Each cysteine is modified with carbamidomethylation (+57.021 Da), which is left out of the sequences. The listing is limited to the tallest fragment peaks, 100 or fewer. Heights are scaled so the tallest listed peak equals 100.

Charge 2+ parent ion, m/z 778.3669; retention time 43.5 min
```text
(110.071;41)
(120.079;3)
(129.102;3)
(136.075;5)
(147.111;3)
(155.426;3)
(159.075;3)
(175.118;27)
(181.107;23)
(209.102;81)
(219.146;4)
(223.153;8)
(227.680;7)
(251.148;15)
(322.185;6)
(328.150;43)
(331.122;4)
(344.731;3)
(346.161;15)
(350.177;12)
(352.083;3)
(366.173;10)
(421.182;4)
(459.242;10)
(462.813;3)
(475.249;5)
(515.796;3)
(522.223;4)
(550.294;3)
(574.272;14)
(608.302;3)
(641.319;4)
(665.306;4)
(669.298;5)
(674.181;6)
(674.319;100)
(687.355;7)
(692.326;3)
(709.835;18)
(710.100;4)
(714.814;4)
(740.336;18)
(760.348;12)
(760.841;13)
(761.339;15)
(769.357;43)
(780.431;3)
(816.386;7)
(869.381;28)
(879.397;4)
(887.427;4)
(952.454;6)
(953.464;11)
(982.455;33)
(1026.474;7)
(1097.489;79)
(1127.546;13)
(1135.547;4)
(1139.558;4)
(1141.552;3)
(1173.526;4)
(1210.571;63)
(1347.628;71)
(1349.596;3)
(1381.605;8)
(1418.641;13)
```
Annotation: y(1) 175.118, y(3) 421.182, y(5) 669.298, y(6) 740.336, y(7) 869.381, y(8) 982.455, y(9) 1097.489, y(10) 1210.571, y(11) 1347.628, y(11)++ 674.319, y(12)++ 709.835, b(2) 209.102, b(3) 346.161, b(4) 459.242, b(5) 574.272, b(6) 687.355, b(8) 887.427, b(10) 1135.547, b(12) 1381.605, y(11)-H2O++ 665.306, b(3)-H2O 328.150, a(2) 181.107, precursor-H2O++ 769.357, int(HL-CO) 223.153, int(HL) 251.148, int(AHL) 322.185, int(HLD) 366.173, immonium H 110.071, immonium F 120.079
Proposed peptide: HAHLDIEAFTMDR
ID confidence: 99%
Bonds covered: 10 of 12; Protein match: Argininosuccinate synthase (ASS1, P00966); Neutral mass: 1554.719 Da; Order not shown by the fragments: F9-T10, M11-D12

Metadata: Biological source: Homo sapiens. Proteomic analysis of colon biopsy tissue from ulcerative colitis patients, comparing responders and non-responders to infliximab, and severe versus mild disease without infliximab history. The aim is to identify candidate drug targets and predictors of non-response to infliximab. Digestion: trypsin. MS2 spectra: HCD, acquired on Orbitrap Exploris 480.